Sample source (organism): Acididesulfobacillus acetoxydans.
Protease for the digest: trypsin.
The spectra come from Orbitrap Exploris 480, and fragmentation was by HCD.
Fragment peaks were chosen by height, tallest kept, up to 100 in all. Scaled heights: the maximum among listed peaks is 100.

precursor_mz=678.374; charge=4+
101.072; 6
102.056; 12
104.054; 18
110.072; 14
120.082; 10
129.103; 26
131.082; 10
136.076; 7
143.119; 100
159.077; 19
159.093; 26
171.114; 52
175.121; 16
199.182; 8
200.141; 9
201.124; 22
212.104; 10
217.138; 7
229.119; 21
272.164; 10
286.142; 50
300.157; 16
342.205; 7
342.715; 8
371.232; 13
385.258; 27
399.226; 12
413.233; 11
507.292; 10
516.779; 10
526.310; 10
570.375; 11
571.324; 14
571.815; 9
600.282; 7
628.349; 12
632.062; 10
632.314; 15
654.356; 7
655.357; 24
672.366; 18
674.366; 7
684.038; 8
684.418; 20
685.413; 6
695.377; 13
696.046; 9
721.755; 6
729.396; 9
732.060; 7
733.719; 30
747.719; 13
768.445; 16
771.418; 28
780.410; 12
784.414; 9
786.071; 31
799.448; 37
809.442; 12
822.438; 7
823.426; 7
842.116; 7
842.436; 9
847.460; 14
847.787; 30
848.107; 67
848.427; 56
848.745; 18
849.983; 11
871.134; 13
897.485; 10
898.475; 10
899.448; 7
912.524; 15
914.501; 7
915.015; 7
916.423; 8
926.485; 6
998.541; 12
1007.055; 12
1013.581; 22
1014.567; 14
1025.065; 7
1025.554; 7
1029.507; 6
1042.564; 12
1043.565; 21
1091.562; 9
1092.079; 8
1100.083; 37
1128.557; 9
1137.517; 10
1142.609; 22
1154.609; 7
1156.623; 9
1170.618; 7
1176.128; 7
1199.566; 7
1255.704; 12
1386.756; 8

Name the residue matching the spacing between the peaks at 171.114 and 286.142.
The separation is 115.028, consistent with aspartate (D) at residue mass 115.027.

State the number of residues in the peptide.
Peptide length = 25 residues.

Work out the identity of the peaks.
- 102.056: immonium E
- 104.054: immonium M
- 143.119: a2
- 171.114: b2
- 175.121: y1
- 201.124: internal DL-CO
- 229.119: internal DL
- 286.142: b3
- 300.157: internal ADL
- 342.205: internal DLI
- 342.715: y6(2+)
- 371.232: a4
- 385.258: y3
- 399.226: b4
- 507.292: y9(2+)
- 570.375: y5
- 571.815: y10(2+)
- 628.349: y11(2+)
- 654.356: b13-NH3(2+)
- 684.418: y6
- 695.377: y19(3+)
- 729.396: y13(2+)
- 733.719: y20(3+)
- 771.418: y21(3+)
- 799.448: y7
- 847.460: y23(3+)
- 849.983: y15(2+)
- 871.134: y24(3+)
- 912.524: y8
- 914.501: y16(2+)
- 998.541: y18-NH3(2+)
- 1007.055: y18(2+)
- 1013.581: y9
- 1042.564: y19(2+)
- 1091.562: y20-NH3(2+)
- 1100.083: y20(2+)
- 1142.609: y10
- 1154.609: b22-H2O(2+)
- 1156.623: y21(2+)
- 1255.704: y11
- 1386.756: y12

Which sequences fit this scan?
VADLIDANAEKLAMIETLDNGKPIR, 0.99
Further peaks fit a co-eluting peptide: SALPNSEILIHQPLIGGHGLSGQATEIEIHTR (5+, m/z 678.57): b2 159.077, b3 272.164, y4 526.310, y5 655.357, y6 768.445, y7 897.485